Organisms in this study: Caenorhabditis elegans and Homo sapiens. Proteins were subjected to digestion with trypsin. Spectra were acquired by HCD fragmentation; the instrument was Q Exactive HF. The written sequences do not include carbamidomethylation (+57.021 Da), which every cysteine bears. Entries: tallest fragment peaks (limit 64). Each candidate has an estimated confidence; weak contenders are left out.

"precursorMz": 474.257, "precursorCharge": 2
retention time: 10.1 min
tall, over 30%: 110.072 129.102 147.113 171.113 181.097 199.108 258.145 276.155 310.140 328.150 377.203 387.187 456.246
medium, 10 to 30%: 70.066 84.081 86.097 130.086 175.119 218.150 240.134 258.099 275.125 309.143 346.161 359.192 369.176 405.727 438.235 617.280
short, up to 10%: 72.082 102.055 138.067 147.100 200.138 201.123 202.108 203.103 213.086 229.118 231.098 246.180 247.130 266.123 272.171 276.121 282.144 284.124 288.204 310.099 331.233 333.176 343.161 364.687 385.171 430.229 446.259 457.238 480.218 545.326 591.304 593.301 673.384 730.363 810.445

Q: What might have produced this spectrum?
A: HHQVDLAK [very high]

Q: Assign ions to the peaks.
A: 72.082 = imm(V) | 84.081 = imm(K-NH3) | 86.097 = imm(L/I) | 110.072 = imm(H) | 129.102 = y1-H2O | 130.086 = y1-NH3 | 147.113 = y1 | 200.138 = y2-H2O | 201.123 = y2-NH3 | 218.150 = y2 | 247.130 = a2 | 275.125 = b2 | 309.143 = b5(2+) | 331.233 = y3 | 343.161 = int. QVD | 385.171 = b3-H2O | 405.727 = y7(2+) | 446.259 = y4 | 456.246 = int. QVDL | 480.218 = int. HQVD | 545.326 = y5 | 617.280 = b5 | 673.384 = y6 | 730.363 = b6 | 810.445 = y7

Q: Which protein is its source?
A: Aspartate--tRNA ligase, cytoplasmic (dars-1, Q03577, Caenorhabditis elegans), residues 474 to 481.

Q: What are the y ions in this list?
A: y1, y2, y3, y4, y5, y6 and y7.